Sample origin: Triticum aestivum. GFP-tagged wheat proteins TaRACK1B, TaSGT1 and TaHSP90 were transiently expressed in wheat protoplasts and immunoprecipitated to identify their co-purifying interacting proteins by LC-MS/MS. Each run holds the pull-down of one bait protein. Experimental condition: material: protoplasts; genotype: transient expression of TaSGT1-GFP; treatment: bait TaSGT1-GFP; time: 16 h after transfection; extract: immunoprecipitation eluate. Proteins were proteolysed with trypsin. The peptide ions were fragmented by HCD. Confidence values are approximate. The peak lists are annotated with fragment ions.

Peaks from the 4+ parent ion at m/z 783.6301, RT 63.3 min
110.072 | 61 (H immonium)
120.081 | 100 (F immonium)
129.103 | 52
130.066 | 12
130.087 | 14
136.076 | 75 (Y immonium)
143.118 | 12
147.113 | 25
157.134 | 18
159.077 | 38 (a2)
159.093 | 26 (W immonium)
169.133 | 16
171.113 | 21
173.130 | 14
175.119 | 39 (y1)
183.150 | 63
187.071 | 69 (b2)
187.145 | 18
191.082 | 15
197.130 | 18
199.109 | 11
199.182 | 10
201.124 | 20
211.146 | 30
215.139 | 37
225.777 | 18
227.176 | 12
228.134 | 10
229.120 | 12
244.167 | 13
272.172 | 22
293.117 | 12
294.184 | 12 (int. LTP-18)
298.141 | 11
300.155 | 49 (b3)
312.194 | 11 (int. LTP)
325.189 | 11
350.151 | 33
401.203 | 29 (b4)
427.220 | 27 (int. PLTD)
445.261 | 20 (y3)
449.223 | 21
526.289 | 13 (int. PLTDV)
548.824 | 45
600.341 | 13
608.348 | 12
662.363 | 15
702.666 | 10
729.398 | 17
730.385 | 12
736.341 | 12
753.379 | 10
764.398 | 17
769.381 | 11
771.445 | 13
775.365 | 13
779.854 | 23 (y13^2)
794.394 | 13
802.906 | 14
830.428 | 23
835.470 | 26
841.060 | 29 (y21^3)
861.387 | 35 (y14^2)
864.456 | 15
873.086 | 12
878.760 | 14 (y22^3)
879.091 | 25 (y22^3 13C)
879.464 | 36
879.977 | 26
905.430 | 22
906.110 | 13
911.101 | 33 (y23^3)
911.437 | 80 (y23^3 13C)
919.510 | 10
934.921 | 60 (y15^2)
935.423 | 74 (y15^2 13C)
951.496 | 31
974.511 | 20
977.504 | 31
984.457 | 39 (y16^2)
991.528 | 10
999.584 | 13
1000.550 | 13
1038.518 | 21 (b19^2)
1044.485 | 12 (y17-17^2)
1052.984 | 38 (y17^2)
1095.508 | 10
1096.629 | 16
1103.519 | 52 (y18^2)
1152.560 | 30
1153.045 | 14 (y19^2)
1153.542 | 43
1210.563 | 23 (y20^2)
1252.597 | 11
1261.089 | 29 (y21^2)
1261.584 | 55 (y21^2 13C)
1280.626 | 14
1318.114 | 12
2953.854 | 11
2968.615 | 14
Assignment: DALTPLTDVTHVFYAAWSSHETEDRNR [probable, 90%]
Calculated monoisotopic mass: 3130.4744 Da
Share of listed intensity explained: 49%
Residues whose order the peaks leave open: D1-A2, A15-S19, H20-D24, R25-N26